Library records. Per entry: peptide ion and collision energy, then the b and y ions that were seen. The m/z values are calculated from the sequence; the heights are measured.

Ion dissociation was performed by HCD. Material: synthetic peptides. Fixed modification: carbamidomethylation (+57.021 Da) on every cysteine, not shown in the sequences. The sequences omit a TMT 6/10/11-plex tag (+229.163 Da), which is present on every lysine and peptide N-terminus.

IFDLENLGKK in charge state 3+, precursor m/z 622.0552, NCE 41
343.254 | 0.562 (b1); 367.270 | 0.034 (y2²⁺); 376.276 | 0.393 (y1); 395.781 | 0.157 (y3²⁺);
452.323 | 0.146 (y4²⁺); 490.323 | 0.169 (b2); 509.345 | 0.236 (y5²⁺); 573.866 | 0.101 (y6²⁺);
605.350 | 1.000 (b3); 630.408 | 0.405 (y7²⁺); 687.922 | 0.135 (y8²⁺); 718.434 | 0.202 (b4);
733.534 | 0.045 (y2); 744.945 | 0.056 (b9²⁺); 761.456 | 0.371 (y9²⁺); 790.555 | 0.303 (y3);
847.476 | 0.281 (b5); 903.639 | 0.090 (y4); 961.519 | 0.225 (b6); 1017.682 | 0.101 (y5);
1074.603 | 0.090 (b7); 1131.625 | 0.056 (b8); 1146.725 | 0.079 (y6); 1259.809 | 0.022 (y7);
1374.836 | 0.022 (y8); 1521.904 | 0.022 (y9)

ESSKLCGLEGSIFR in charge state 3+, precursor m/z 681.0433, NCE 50
175.119 | 1.000 (y1); 322.187 | 0.150 (y2); 359.213 | 0.400 (b1); 435.271 | 0.070 (y3);
445.771 | 0.260 (b4²⁺); 446.245 | 0.200 (b2); 502.313 | 0.130 (b5²⁺); 522.303 | 0.050 (y4);
533.277 | 0.160 (b3); 579.325 | 0.360 (y5); 582.328 | 0.160 (b6²⁺); 610.839 | 0.330 (b7²⁺);
667.381 | 0.080 (b8²⁺); 708.367 | 0.060 (y6); 731.902 | 0.050 (b9²⁺); 760.413 | 0.050 (b10²⁺);
878.473 | 0.100 (y8); 890.535 | 0.020 (b4); 1038.504 | 0.060 (y9); 1151.588 | 0.060 (y10);
1220.671 | 0.020 (b7)

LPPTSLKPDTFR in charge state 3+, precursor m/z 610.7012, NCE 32
175.119 | 0.100 (y1); 343.254 | 0.480 (b1); 423.235 | 0.270 (y3); 440.307 | 0.010 (b2);
496.790 | 0.020 (y6²⁺); 553.332 | 0.010 (y7²⁺); 596.848 | 0.020 (y8²⁺); 598.394 | 0.210 (b7²⁺);
635.315 | 0.080 (y5); 647.372 | 0.020 (y9²⁺); 695.898 | 0.120 (y10²⁺); 704.434 | 0.260 (b9²⁺);
725.440 | 0.020 (b5); 744.425 | 1.000 (y11²⁺); 754.958 | 0.030 (b10²⁺); 828.492 | 0.060 (b11²⁺);
1390.789 | 0.020 (y10)

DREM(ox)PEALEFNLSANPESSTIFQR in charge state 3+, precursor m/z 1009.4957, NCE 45
175.119 | 1.000 (y1); 251.153 | 0.151 (b2²⁺); 303.178 | 0.242 (y2); 315.674 | 0.136 (b3²⁺);
345.197 | 0.409 (b1); 389.192 | 0.121 (b4²⁺); 450.246 | 0.424 (y3); 501.298 | 0.258 (b2);
502.239 | 0.409 (b6²⁺); 537.758 | 0.303 (b7²⁺); 563.330 | 0.288 (y4); 594.300 | 0.182 (b8²⁺);
630.341 | 0.288 (b3); 658.821 | 0.364 (b9²⁺); 664.378 | 0.212 (y5); 732.356 | 0.076 (b10²⁺);
751.410 | 0.288 (y6); 777.376 | 0.076 (b4); 789.377 | 0.106 (b11²⁺); 838.442 | 0.788 (y7);
967.484 | 0.333 (y8); 1003.472 | 0.076 (b6); 1012.508 | 0.091 (y18²⁺); 1030.501 | 0.045 (b16²⁺);
1064.537 | 0.909 (y9); 1074.509 | 0.076 (b7); 1125.556 | 0.061 (y20²⁺); 1178.580 | 0.167 (y10);
1187.593 | 0.030 (b8); 1232.579 | 0.030 (b20²⁺); 1249.617 | 0.167 (y11); 1316.635 | 0.091 (b9);
1336.649 | 0.182 (y12); 1449.733 | 0.030 (y13)